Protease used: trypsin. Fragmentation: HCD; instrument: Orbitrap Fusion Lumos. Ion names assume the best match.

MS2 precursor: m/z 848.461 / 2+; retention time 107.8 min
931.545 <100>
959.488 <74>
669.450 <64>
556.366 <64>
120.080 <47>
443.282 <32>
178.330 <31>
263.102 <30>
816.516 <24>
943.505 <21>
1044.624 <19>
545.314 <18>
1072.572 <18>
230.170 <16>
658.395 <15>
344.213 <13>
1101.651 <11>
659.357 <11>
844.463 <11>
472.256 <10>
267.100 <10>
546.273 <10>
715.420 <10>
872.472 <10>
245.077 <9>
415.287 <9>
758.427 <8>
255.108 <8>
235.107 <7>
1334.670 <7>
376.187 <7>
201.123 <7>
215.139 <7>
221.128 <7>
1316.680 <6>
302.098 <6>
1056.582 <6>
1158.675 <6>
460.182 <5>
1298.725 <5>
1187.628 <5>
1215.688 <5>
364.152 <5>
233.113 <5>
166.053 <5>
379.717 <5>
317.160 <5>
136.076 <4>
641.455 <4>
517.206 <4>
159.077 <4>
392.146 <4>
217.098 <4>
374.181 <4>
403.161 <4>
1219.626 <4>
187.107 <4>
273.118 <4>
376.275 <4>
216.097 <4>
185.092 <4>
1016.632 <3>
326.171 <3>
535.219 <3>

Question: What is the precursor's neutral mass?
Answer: Mass (neutral) 1694.907 Da, computed as (m/z − 1.00728) × 2.

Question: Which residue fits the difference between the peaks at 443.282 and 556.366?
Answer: The two peaks differ by 113.084; this matches leucine or isoleucine (L/I), residue mass 113.084.

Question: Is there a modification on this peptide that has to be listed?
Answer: Yep: a TMT 6/10/11-plex tag on the N-terminus.

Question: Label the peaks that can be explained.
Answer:
120.080  imm. F
159.077  internal GT
216.097  internal GGT
230.170  tag ion
233.113  y2+
235.107  internal FD-CO
263.102  internal FD
273.118  internal GGGT
344.213  b1+
364.152  internal TFD
376.187  internal IFD
415.287  a2+
443.282  b2+
556.366  b3+
641.455  a4+
669.450  b4+
816.516  b5+
931.545  b6+
1016.632  a7+
1044.624  b7+
1101.651  b8+
1158.675  b9+
1215.688  b10+
1298.725  b11-H2O+

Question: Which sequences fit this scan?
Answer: (tmt)-NVLIFDLGGGTFDV
Match confidence: high